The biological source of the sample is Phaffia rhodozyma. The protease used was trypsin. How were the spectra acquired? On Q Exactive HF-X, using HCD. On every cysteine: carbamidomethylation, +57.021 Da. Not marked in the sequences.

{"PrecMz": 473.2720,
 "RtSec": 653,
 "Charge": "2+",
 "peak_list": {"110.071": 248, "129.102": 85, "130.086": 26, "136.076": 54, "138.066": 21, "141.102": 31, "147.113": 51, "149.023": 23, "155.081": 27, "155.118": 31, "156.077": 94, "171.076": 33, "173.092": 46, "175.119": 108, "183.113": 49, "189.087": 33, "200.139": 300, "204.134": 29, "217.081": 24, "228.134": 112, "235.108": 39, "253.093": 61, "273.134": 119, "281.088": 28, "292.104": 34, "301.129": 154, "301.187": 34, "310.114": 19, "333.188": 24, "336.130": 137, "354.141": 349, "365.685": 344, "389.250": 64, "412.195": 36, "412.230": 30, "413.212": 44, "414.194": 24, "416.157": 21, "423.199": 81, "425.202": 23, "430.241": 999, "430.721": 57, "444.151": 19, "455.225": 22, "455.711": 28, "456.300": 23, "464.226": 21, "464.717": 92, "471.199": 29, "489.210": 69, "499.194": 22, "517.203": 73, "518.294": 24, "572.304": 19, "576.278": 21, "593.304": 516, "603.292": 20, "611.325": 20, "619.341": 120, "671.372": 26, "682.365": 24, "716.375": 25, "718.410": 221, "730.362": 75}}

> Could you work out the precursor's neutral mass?
944.529 Da, from (m/z − 1.00728) × 2.

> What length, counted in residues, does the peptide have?
Residues: 7.

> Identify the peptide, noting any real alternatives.
NIVTEK[GG]K
Conf.: 99%
Could also be: nothing close

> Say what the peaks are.
y1-H2O = 129.102; y1-NH3 = 130.086; y1 = 147.113; a2 = 200.139; b2 = 228.134; y2 = 389.250; y3 = 518.294; y4 = 619.341; y5 = 718.410
Probably co-isolated: TDHYPTGR, charge 2, m/z 473.72; its peaks: y1 = 175.119; b2 = 217.081; y3 = 333.188; b3 = 354.141; y4 = 430.241; b4 = 517.203; y5 = 593.304; y6 = 730.362